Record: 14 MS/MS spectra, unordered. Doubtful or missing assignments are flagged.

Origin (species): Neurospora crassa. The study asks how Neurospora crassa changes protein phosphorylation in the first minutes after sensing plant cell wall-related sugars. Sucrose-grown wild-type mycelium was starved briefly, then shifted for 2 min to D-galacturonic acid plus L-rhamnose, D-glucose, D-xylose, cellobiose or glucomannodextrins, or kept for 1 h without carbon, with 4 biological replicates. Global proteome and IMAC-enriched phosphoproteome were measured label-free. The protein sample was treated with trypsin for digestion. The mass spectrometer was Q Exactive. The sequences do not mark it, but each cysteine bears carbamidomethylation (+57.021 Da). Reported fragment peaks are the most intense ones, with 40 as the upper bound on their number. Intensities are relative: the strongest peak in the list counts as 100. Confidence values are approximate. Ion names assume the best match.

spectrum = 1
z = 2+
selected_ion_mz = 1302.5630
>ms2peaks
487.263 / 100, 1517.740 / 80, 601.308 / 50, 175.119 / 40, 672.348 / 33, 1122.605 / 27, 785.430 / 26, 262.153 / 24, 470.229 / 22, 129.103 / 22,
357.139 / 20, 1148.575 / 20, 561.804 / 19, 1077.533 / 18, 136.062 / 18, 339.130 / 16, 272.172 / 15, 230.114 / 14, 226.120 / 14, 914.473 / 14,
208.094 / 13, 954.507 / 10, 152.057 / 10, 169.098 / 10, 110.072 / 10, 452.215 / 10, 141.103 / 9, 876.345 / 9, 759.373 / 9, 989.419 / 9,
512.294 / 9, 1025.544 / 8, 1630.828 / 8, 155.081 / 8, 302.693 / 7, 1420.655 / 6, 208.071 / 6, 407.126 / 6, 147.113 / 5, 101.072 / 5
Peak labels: y4 (487.263); y14 (1517.740); y5 (601.308); y1 (175.119); y6 (672.348); y7 (785.430); y2 (262.153); b5-98 (470.229); b4-98 (357.139); y10 (1148.575); y9 (1077.533); int(PQ) (226.120); y8 (914.473); b9-98 (876.345); y14^2 (759.373); b10-98 (989.419); y15 (1630.828); int(PG) (155.081); int(SDGM[+15.9949]) (407.126); imm Q (101.072)
Candidate: ADST[+79.9663]LSDGM[+15.9949]LPGSQAYELANPQSR, probability 0.35; else ADSTLS[+79.9663]DGM[+15.9949]LPGSQAYELANPQSR, probability 0.35; else ADS[+79.9663]TLSDGM[+15.9949]LPGSQAYELANPQSR, probability 0.25

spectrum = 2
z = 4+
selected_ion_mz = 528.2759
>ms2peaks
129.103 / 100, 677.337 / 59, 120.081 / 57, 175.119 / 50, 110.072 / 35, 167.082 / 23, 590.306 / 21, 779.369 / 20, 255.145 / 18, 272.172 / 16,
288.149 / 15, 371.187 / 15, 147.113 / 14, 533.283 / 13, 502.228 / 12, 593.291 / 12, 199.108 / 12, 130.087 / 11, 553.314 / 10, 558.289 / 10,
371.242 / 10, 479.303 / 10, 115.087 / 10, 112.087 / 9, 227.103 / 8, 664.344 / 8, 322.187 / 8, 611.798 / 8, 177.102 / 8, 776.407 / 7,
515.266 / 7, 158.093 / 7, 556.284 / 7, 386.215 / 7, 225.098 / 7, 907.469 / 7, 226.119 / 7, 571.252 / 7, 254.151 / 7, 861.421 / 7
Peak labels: y6 (677.337); imm F (120.081); y1 (175.119); y5 (590.306); y2-17 (255.145); y2 (272.172); y4 (533.283); imm R-17 (112.087); y7 (776.407); b10-18^2 (515.266); y1-17 (158.093); y3 (386.215)
Candidate: KLGGGRIS[+79.9663]PTSSIVSGFNPR, probability 0.70; else KLGGGRISPTS[+79.9663]SIVSGFNPR, probability 0.05; else KLGGGRISPTSS[+79.9663]IVSGFNPR, probability 0.05; else KLGGGRISPT[+79.9663]SSIVSGFNPR, probability 0.05

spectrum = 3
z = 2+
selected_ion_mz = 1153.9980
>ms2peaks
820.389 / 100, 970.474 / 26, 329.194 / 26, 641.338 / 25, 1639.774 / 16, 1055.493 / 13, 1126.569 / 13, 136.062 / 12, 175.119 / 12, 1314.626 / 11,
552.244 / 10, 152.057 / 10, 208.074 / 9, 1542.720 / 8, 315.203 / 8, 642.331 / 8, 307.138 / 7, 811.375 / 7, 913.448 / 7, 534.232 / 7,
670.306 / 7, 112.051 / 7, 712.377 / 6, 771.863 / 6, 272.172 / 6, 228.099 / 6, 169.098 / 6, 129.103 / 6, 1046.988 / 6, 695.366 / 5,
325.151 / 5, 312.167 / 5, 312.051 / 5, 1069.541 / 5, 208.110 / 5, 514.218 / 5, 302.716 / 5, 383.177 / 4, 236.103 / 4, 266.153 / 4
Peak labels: y18^2 (820.389); y11 (970.474); y3 (329.194); y6 (641.338); y18 (1639.774); y13 (1126.569); y1 (175.119); y15 (1314.626); y17 (1542.720); y10 (913.448); y7 (712.377); y17^2 (771.863); b3-18 (228.099); int(PA) (169.098); y3-17 (312.167); y12 (1069.541); int(PPMGM) (514.218); int(PPMG) (383.177); int(PAP) (266.153)
Candidate: SSASS[+79.9663]PAPPMGMGVGGGSAPNTPGR, probability 0.50; else SSAS[+79.9663]SPAPPMGMGVGGGSAPNTPGR, probability 0.15; else S[+79.9663]SASSPAPPMGMGVGGGSAPNTPGR, probability 0.15; else SS[+79.9663]ASSPAPPMGMGVGGGSAPNTPGR, probability 0.10

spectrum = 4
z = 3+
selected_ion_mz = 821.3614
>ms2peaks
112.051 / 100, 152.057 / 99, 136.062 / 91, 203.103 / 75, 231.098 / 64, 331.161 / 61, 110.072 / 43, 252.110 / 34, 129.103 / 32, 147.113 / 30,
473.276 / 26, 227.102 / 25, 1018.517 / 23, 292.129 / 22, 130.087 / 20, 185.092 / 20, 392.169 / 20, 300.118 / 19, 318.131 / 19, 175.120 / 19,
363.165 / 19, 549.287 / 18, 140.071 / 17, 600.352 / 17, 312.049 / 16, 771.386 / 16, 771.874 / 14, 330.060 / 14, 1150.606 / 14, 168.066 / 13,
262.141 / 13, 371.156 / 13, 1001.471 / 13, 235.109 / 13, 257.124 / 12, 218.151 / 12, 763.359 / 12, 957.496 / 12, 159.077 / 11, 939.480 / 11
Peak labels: a2 (203.103); b2 (231.098); y1-18 (129.103); y1 (147.113); y5 (473.276); y1-17 (130.087); b3-18 (300.118); b3 (318.131); y12-98^2 (549.287); b4-18 (371.156); b11-98 (1001.471); y2 (218.151)
Candidate: TESAAASGRTS[+79.9663]PAPSSGRAS[+79.9663]PSAAK, probability 0.30; else TESAAAS[+79.9663]GRTSPAPSSGRAS[+79.9663]PSAAK, probability 0.15; else TESAAASGRTS[+79.9663]PAPS[+79.9663]SGRASPSAAK, probability 0.10; else TESAAASGRT[+79.9663]SPAPSSGRAS[+79.9663]PSAAK, probability 0.05

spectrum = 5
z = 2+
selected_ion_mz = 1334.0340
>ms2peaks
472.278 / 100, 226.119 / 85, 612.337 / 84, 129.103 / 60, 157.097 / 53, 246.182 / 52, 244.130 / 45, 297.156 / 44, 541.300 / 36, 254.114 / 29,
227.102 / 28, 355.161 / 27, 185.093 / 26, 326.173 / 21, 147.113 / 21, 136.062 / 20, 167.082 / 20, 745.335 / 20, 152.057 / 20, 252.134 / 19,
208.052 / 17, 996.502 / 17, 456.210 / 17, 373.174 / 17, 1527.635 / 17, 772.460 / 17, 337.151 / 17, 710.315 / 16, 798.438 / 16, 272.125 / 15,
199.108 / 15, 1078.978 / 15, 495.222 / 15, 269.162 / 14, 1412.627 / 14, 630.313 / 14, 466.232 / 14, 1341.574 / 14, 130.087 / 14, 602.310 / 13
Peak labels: y4 (472.278); b3-18 (226.119); y6-98 (612.337); a2 (129.103); b2 (157.097); y2 (246.182); b3 (244.130); b4-18 (297.156); y5-98 (541.300); int(PSS-18) (254.114); int(PE) (227.102); int(PS) (185.093); int(PEV) (326.173); y1 (147.113); int(PS-18) (167.082); int(PSST) (373.174); y6 (710.315); y8-98 (798.438); int(PSS) (272.125); int(PE-28) (199.108); y1-17 (130.087)
Candidate: GVSAPSSTTGVDADDDES[+79.9663]SVAS[+79.9663]PEVK, probability 0.40; else GVSAPSS[+79.9663]TTGVDADDDESSVAS[+79.9663]PEVK, probability 0.10; else GVSAPSST[+79.9663]TGVDADDDESSVAS[+79.9663]PEVK, probability 0.10; else GVSAPSSTT[+79.9663]GVDADDDESSVAS[+79.9663]PEVK, probability 0.10

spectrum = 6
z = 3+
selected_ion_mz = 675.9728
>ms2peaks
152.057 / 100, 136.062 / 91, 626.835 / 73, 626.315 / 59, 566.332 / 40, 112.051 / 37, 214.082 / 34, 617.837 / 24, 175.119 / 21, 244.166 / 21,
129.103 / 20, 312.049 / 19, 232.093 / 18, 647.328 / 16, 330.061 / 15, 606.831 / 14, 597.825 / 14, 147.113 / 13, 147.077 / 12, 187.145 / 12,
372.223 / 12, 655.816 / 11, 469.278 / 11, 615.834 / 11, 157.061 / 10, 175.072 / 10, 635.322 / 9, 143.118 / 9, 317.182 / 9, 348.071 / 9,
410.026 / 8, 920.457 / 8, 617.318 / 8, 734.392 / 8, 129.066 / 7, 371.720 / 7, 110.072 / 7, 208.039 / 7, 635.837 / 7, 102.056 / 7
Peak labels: y6 (566.332); b3-18 (214.082); y1-18 (129.103); b3 (232.093); y1 (147.113); a2 (147.077); y4 (372.223); y13-18^2 (655.816); y5 (469.278); y13-98^2 (615.834); b2-18 (157.061); b2 (175.072)
Candidate: SSGLSS[+79.9663]VPASRPSS[+79.9663]PPPGAK, probability 0.35; else SSGLS[+79.9663]SVPASRPSS[+79.9663]PPPGAK, probability 0.10; else SSGLSS[+79.9663]VPASRPS[+79.9663]SPPPGAK, probability 0.10; else SSGLSSVPASRPS[+79.9663]S[+79.9663]PPPGAK, probability 0.10

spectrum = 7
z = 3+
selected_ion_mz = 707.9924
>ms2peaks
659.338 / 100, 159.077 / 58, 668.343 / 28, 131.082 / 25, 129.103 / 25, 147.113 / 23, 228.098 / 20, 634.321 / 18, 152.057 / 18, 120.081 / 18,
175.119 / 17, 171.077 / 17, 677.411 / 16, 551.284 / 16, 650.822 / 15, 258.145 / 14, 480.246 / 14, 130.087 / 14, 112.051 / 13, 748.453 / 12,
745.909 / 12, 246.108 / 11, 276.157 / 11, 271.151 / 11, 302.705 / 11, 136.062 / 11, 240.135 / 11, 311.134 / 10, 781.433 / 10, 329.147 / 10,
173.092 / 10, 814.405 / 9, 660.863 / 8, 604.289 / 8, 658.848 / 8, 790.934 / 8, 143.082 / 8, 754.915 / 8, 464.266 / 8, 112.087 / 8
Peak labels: b2 (159.077); a2 (131.082); y1-18 (129.103); y1 (147.113); b3-18 (228.098); y6-98 (634.321); imm F (120.081); y5 (551.284); y2-18 (258.145); y4 (480.246); y1-17 (130.087); b3 (246.108); y2 (276.157); int(GGR) (271.151); b4-18 (329.147); imm R-17 (112.087)
Candidate: TGSTAGGRPIIT[+79.9663]PTT[+79.9663]AGFEK, probability 0.50; else TGST[+79.9663]AGGRPIIT[+79.9663]PTTAGFEK, probability 0.15; else TGSTAGGRPIIT[+79.9663]PT[+79.9663]TAGFEK, probability 0.15; else TGS[+79.9663]TAGGRPIIT[+79.9663]PTTAGFEK, probability 0.05

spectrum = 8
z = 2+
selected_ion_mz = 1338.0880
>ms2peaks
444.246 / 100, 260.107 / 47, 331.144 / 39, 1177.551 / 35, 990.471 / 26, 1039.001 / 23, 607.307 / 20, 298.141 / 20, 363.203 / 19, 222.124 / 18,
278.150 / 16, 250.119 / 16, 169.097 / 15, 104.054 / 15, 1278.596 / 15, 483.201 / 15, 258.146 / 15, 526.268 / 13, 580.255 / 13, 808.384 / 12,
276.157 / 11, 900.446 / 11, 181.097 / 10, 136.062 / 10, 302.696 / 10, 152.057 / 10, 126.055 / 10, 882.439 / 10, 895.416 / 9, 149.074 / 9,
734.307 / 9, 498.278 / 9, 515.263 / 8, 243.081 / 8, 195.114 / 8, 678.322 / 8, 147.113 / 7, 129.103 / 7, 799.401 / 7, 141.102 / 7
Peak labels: y4 (444.246); b2 (260.107); b3 (331.144); y11 (1177.551); y19^2 (990.471); y20^2 (1039.001); y5 (607.307); int(PAE) (298.141); int(PPPA) (363.203); int(PA) (169.097); imm M (104.054); y12 (1278.596); y2-18 (258.146); int(PPPAY) (526.268); y7 (808.384); y2 (276.157); y8 (895.416); b2-17 (243.081); int(PP) (195.114); y1 (147.113); y1-18 (129.103); int(PA-28) (141.102)
Candidate: MQAST[+79.9663]PPPAYSSVTPNASSNYPAEK, probability 0.75; else MQAS[+79.9663]TPPPAYSSVTPNASSNYPAEK, probability 0.25

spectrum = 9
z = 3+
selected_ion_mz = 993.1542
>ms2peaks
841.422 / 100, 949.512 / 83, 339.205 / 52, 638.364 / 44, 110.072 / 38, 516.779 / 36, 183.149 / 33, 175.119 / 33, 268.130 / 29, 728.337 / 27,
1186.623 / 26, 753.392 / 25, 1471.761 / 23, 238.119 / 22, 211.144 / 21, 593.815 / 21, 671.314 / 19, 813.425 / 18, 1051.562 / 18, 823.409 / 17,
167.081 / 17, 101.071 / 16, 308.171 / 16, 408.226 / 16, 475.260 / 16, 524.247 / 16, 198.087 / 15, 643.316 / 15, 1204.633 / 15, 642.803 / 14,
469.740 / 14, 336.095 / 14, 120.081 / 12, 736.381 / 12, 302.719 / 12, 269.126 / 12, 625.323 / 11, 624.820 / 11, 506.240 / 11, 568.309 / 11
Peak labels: b8 (841.422); y8 (949.512); int(PIQ) (339.205); y5 (638.364); imm H (110.072); y9-98^2 (516.779); int(LP-28) (183.149); y1 (175.119); b7 (728.337); y11-98 (1186.623); y6 (753.392); y14-98 (1471.761); int(LP) (211.144); y11-98^2 (593.815); b6 (671.314); a8 (813.425); b10 (1051.562); b8-18 (823.409); imm Q (101.071); b3 (308.171); y8^2 (475.260); b5 (524.247); a6 (643.316); y11^2 (642.803); b9^2 (469.740); int(PGT[+79.9663]) (336.095); imm F (120.081); y14-98^2 (736.381); b12-18^2 isotope (625.323); b12-18^2 (624.820); b5-18 (506.240); int(PIQSAA) (568.309)
Candidate: LGHSEFGLPIQSAAPSTPGT[+79.9663]PVDSTFKR, probability 0.95
Formula: C129H202N35O44P
Theoretical neutral mass: 2976.4383 Da

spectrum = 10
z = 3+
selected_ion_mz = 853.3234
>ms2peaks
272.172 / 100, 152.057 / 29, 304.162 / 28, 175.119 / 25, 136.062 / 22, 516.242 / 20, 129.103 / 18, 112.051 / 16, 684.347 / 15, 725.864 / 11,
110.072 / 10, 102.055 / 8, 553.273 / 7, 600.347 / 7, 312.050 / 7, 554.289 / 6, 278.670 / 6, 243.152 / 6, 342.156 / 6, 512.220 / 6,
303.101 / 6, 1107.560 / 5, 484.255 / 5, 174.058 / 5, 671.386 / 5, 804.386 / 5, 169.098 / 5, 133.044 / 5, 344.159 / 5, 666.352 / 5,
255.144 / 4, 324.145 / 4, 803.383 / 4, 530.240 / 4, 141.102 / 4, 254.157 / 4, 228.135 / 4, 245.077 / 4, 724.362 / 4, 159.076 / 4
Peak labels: y2 (272.172); y1 (175.119); imm H (110.072); imm E (102.055); y5-98 (553.273); b3 (342.156); y4 (484.255); imm C(cam) (133.044); y6-98 (666.352); y2-17 (255.144); b3-18 (324.145); b5 (530.240)
Candidate: GFHSTPAASGDEDSDCCLS[+79.9663]PDPR, probability 0.90
Formula: C99H149N30O44PS2
Theoretical neutral mass: 2556.9523 Da
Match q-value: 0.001

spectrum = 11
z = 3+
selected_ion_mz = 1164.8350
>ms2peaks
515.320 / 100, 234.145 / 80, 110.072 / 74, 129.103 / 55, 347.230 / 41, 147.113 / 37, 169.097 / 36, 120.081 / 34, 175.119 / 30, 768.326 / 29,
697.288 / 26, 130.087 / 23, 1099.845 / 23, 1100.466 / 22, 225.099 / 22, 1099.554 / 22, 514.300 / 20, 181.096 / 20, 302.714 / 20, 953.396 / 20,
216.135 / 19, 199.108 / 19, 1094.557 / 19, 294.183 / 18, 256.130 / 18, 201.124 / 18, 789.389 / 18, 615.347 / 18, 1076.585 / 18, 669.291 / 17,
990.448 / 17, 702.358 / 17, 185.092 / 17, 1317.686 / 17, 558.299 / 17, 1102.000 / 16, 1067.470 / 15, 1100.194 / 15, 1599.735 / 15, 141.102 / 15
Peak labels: y5 (515.320); y2 (234.145); imm H (110.072); y1-18 (129.103); y3 (347.230); y1 (147.113); int(PA) (169.097); imm F (120.081); b8 (768.326); b7 (697.288); y1-17 (130.087); b11 (1100.466); int(SH) (225.099); b10 (953.396); y2-18 (216.135); int(PSA) (256.130); y4-17^2 (201.124); a7 (669.291); b20^2 (990.448); int(PS) (185.092); b23-98^2 (1102.000); b22^2 (1067.470); b16 (1599.735); int(PA-28) (141.102)
Candidate: GNDSVSHANAFSLLADAGDHPGS[+79.9663]PPSASAS[+79.9663]PALSK, probability 0.60; else GNDSVSHANAFSLLADAGDHPGS[+79.9663]PPSAS[+79.9663]ASPALSK, probability 0.15; else GNDSVSHANAFSLLADAGDHPGS[+79.9663]PPS[+79.9663]ASASPALSK, probability 0.05

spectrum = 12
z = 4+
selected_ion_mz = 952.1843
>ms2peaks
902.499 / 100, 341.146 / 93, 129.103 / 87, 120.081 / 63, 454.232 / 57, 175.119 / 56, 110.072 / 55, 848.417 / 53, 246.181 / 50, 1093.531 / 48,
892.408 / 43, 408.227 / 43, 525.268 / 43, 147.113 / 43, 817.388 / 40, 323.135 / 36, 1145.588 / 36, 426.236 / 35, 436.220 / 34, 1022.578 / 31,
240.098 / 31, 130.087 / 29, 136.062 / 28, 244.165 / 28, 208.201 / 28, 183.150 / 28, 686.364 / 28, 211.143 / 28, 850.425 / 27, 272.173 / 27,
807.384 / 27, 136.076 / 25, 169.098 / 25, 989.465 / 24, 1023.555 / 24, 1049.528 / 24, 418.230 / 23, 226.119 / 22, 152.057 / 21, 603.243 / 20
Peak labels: b3 (341.146); y1-18 (129.103); imm F (120.081); b4 (454.232); imm H (110.072); y8 (848.417); y2 (246.181); y17^2 (892.408); b5 (525.268); y1 (147.113); b3-18 (323.135); a4 (426.236); b4-18 (436.220); b2 (240.098); y1-17 (130.087); imm Y (136.076); int(PA) (169.098); y19^2 (989.465); y4 (418.230); int(PAFDGD) (603.243)
Candidate: [-17.0265]-QQTIAAAEYQRPHS[+79.9663]PSPPPPDTETTGHPAFDGDVK, probability 0.40; else [-17.0265]-QQTIAAAEYQRPHSPS[+79.9663]PPPPDTETTGHPAFDGDVK, probability 0.25; else [-17.0265]-QQTIAAAEY[+79.9663]QRPHSPSPPPPDTETTGHPAFDGDVK, probability 0.25

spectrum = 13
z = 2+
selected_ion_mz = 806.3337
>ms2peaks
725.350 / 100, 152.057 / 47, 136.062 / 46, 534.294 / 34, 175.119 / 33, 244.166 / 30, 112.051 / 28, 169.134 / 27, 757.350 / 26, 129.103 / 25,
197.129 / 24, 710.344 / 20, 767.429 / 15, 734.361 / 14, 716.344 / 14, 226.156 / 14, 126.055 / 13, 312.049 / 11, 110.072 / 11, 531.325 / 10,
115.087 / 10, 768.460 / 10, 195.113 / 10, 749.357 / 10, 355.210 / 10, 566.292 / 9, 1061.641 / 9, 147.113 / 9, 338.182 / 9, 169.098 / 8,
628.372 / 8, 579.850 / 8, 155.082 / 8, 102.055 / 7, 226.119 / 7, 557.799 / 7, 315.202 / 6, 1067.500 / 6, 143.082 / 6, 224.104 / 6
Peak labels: y10-64^2 (534.294); y1 (175.119); precursor-98^2 (757.350); y6 (734.361); y3-64 (355.210); y10^2 (566.292)
Candidate: [-17.0265]-QSS[+79.9663]DSGRPMAIPM[+15.9949]R, probability 0.25; else [-17.0265]-QSS[+79.9663]DSGRPM[+15.9949]AIPMR, probability 0.20; else [-17.0265]-QS[+79.9663]SDSGRPMAIPM[+15.9949]R, probability 0.10

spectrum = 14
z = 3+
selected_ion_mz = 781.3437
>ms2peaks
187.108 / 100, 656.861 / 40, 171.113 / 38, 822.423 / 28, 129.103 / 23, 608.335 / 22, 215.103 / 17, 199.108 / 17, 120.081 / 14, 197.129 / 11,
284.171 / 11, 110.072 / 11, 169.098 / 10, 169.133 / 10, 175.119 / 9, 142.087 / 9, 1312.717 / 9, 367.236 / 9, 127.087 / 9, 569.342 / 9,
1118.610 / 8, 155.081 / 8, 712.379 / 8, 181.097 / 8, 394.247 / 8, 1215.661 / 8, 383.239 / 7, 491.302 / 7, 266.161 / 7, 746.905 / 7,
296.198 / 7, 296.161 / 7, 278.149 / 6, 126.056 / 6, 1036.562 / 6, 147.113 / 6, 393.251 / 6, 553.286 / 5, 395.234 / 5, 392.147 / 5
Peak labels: a2 (187.108); y1-18 (129.103); b2 (215.103); imm F (120.081); y2 (284.171); imm H (110.072); y5 (569.342); y3 (383.239); y2-18 (266.161); y11-98 (1036.562); y1 (147.113); int(FED) (392.147)
Candidate: DVGDDTFEDLTGNGS[+79.9663]AVSVVHK, probability 0.75; else DVGDDTFEDLT[+79.9663]GNGSAVSVVHK, probability 0.05